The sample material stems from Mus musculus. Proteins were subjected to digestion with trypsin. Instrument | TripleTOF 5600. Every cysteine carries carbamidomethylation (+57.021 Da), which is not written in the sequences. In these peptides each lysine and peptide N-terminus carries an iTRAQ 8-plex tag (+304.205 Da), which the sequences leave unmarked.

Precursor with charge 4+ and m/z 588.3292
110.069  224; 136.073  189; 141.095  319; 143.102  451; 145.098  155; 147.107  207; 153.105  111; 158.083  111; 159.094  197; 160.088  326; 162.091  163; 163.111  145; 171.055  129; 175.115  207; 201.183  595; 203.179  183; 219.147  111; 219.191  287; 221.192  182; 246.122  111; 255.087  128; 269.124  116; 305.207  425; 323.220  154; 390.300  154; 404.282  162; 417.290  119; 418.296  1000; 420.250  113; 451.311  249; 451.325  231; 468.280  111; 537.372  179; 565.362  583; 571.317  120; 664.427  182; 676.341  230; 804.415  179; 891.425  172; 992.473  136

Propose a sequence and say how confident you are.
LFVFDKTSQSWVER, probability 0.99

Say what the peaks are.
159.094: imm W
175.115: y1
390.300: a1
418.296: b1
537.372: a2
565.362: b2
664.427: b3
676.341: y5
891.425: y7
992.473: y8

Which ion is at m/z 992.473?
mz=992.473; ion=y8; description=the last 8 residues (TSQSWVER), charge 1+

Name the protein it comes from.
Ran-binding protein 3 (Ranbp3, Q9CT10), residues 332 to 345.

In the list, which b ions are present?
b1, b2 and b3.

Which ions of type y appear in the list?
y1, y5, y7 and y8.